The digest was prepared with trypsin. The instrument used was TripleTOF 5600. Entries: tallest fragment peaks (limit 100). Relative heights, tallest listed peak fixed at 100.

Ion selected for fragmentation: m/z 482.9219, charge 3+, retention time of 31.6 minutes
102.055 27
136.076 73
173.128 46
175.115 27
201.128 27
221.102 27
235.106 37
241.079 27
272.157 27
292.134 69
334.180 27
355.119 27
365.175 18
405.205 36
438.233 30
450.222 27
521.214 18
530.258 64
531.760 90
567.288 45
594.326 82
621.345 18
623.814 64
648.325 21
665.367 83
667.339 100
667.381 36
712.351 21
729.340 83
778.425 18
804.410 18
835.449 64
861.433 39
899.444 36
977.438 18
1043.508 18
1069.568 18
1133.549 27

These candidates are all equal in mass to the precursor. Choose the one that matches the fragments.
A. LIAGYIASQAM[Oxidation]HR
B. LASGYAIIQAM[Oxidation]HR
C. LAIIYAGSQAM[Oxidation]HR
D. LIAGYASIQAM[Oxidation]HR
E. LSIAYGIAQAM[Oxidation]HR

Candidate E: LSIAYGIAQAM[Oxidation]HR. b and y ions that find a matching peak: 2 for A, 3 for B, 2 for C, 2 for D and 10 for E.

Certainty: very high, 99%
Fragment annotation:
136.08: imm. Y
173.13: a2
235.11: int AY
272.16: int SIA
365.18: y6^2
450.22: y8^2
530.26: y4
531.76: y9^2
567.29: y10^2
623.81: y11^2
667.34: y12^2
729.34: y6
778.43: y7-CH4SO
835.45: y8-CH4SO
899.44: y8
1133.55: y10